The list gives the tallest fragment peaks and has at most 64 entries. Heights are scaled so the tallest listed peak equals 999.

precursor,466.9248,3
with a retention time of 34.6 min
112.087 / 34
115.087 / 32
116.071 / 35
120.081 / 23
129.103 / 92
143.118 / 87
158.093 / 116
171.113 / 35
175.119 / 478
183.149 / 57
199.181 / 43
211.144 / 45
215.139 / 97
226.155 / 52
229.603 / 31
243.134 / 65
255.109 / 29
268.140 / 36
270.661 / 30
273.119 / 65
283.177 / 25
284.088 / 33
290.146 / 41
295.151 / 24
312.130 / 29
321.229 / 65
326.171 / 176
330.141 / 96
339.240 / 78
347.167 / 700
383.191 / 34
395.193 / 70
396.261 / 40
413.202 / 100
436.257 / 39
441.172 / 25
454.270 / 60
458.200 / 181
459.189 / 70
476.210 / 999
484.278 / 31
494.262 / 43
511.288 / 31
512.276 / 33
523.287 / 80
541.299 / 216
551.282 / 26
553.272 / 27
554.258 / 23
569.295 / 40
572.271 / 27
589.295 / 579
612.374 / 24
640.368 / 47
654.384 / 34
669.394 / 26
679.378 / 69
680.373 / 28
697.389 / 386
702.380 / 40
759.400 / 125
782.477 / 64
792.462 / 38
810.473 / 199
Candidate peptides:
1) KPLDSVGLLEGDR [very strong, 99%]
Error: +0.8 ppm | Cleavages seen: 11 of 12 | Stretches of unproven order: K1-P2
Peak assignments:
  476.210 y(4)
  347.167 y(3)
  589.295 y(5)
  175.119 y(1)
  697.389 b(7)
  541.299 b(5)
  810.473 b(8)
  458.200 y(4)-H2O
  326.171 int(PLD)
  759.400 y(7)
  158.093 y(1)-NH3
  413.202 int(PLDS)
  215.139 int(LE-CO)
  330.141 y(3)-NH3
  143.118 int(GL-CO)
  523.287 b(5)-H2O
  339.240 b(3)
  459.189 y(4)-NH3
  679.378 b(7)-H2O
  273.119 y(2)-NH3
  243.134 int(LE)
  321.229 b(3)-H2O
  782.477 a(8)
  454.270 b(4)
  183.149 int(PL-CO)
  226.155 b(2)
  640.368 b(6)
  211.144 int(PL)
  290.146 y(2)
  569.295 int(PLDSVG)
  702.380 y(6)
  436.257 b(4)-H2O
  792.462 b(8)-H2O
  171.113 int(GL)
  112.087 immonium R-NH3
  512.276 int(PLDSV)
  229.603 y(4)-H2O++
  572.271 y(5)-NH3
  669.394 a(7)
  295.151 y(5)++
  612.374 a(6)

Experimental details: Sample conditions: run type: standard. The method of fragmentation was HCD. No biological sample was used; the peptides were synthesised.